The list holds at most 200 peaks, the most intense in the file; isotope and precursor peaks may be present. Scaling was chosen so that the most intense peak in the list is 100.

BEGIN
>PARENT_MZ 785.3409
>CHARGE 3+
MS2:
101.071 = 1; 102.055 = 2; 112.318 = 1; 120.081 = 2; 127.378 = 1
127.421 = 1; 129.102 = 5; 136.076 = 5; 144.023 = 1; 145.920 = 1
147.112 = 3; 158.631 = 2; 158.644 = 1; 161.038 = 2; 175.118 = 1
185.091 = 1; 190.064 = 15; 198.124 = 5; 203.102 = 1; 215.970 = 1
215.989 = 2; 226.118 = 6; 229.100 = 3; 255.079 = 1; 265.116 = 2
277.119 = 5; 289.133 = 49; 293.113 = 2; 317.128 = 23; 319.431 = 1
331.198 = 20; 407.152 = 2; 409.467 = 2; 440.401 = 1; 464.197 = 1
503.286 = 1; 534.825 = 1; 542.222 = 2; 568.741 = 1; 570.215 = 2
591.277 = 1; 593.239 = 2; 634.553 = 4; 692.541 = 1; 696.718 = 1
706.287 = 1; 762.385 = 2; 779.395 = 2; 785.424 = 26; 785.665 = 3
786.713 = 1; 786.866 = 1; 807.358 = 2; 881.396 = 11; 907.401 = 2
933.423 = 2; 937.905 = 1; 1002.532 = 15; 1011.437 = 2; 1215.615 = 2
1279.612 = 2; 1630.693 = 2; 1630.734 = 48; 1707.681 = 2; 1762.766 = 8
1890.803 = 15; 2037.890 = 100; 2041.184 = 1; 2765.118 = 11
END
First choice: (+57.02)-C(+57.02)VFEMPNENDKLNDMEPSK
Confidence: 30%
Observed mass: 2353.001 Da
Labelled peaks: Imm-E 102.055, Imm-F 120.081, y1-H2O 129.102, y1 147.112, int. PS 185.091, a1 190.064, int. MP 229.100, int. FE 277.119, a2 289.133, b2 317.128, y3 331.198, b3 464.197, int. PNEND 570.215, y5 591.277, b4 593.239, y14-NH3²⁺ 807.358, y15²⁺ 881.396, y8 933.423, b13-H2O 1630.693, y14 1630.734, y16 1890.803, y17 2037.890

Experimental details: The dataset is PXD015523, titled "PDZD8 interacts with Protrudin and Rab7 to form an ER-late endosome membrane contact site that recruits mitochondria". This sample is of Homo sapiens origin. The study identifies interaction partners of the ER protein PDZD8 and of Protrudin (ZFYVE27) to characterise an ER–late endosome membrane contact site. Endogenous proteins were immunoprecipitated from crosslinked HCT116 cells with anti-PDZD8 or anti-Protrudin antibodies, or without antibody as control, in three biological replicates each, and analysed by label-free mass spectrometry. Experimental condition: strain: HCT116; material: cells; treatment: DSP crosslinking; extract: immunoprecipitation, on-bead tryptic digest. Protein cleavage by trypsin. Mass spectrometer: Q Exactive Plus. Processing: isotope clusters collapsed and converted to charge 1; other peaks left as measured.